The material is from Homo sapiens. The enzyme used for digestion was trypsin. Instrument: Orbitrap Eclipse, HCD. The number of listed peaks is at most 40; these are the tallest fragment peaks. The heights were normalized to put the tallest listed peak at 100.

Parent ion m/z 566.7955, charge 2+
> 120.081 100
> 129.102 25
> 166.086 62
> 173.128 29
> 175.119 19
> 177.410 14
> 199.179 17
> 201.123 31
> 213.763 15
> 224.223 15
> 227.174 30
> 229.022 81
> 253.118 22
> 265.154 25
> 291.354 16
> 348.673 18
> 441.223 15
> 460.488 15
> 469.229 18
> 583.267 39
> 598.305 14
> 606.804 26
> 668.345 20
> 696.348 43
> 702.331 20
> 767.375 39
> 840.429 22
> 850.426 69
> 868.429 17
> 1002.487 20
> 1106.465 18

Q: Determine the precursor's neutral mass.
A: Computed: 1131.576 Da. Method: (m/z − 1.00728) × 2.

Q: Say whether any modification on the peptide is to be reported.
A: Negative.

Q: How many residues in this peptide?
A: The peptide has 10 residues.

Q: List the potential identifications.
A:
1) MSLHNLATVF | secure

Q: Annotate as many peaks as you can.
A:
120.081,imm. F
166.086,y1
173.128,internal SL-CO
201.123,internal SL
265.154,y2
348.673,b6^2
469.229,b4
583.267,b5
696.348,b6
767.375,b7
850.426,b8-H2O
868.429,b8